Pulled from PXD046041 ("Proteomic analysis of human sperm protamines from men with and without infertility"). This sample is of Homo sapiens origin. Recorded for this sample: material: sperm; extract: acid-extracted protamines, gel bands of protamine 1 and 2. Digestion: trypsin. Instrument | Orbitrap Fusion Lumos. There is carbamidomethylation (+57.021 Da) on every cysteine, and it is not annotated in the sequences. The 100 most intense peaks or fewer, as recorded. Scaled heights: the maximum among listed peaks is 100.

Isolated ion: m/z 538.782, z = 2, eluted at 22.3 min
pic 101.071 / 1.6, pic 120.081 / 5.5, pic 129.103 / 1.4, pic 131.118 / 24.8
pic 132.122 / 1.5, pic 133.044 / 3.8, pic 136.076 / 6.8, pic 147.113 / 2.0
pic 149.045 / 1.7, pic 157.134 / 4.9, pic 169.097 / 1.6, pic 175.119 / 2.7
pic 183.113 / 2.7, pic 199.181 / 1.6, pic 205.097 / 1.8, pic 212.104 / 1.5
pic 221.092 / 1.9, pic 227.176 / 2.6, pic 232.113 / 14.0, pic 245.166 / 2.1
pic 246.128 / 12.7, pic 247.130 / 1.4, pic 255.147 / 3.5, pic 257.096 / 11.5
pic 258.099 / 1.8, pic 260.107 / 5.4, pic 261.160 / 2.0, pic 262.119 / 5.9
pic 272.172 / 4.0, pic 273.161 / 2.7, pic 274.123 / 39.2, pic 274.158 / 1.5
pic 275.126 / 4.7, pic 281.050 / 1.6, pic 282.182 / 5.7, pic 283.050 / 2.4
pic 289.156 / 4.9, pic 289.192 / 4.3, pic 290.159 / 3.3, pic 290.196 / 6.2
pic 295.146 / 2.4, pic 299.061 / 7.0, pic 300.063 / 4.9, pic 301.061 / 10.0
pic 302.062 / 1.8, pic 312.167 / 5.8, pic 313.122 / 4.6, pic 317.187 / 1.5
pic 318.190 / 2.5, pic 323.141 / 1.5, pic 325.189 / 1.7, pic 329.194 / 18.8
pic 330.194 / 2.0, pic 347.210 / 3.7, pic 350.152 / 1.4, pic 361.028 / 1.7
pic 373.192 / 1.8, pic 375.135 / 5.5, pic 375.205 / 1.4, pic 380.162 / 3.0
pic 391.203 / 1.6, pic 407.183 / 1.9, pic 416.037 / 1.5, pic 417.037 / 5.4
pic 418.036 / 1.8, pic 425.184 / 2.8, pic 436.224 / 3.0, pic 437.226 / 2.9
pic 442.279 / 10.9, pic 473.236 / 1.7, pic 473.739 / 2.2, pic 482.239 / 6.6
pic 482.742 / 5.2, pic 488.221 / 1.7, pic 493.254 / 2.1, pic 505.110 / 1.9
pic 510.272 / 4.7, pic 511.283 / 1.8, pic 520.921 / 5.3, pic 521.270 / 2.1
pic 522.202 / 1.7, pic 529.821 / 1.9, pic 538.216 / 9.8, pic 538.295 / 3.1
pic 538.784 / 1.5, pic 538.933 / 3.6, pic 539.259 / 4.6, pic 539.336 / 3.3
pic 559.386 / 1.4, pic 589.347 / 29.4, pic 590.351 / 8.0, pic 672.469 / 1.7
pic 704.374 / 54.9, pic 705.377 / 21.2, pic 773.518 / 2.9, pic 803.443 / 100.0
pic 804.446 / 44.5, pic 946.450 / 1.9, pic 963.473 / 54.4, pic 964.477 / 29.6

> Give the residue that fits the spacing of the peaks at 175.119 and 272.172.
With a residue mass of 97.053, proline (P) matches the gap of 97.053.

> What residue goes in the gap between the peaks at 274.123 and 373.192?
The residue matching the gap of 99.069 is valine (V), residue mass 99.068.

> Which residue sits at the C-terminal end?
Arginine, symbol R.

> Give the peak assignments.
y1 +R (175.12), y2 +P (272.17), y3 +G (329.19), y4 +L (442.28), y5 +F (589.35), y6 +D (704.37), y7 +V (803.44), y8 +C (963.47), y8^2 (482.24), b2 +IC (274.12), b3 +V (373.19), b4 +D (488.22), y2-NH3 (255.15), y3-NH3 (312.17), y8-NH3 (946.45), y8-H2O^2 (473.24), a2 (246.13), p^2 (538.78), internal CV-CO (232.11), internal CV (260.11), internal FL (261.16), internal CVD (375.14), internal CVDF (522.20), immonium F (120.08), immonium C(cam) (133.04), a2 iso1 (247.13), b2 iso1 (275.13), y3 iso1 (330.19), y8^2 iso1 (482.74), y5 iso1 (590.35), y6 iso1 (705.38), y7 iso1 (804.45), y8 iso1 (964.48)

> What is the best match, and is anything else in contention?
  ICVDFLGPR [very high, 99%]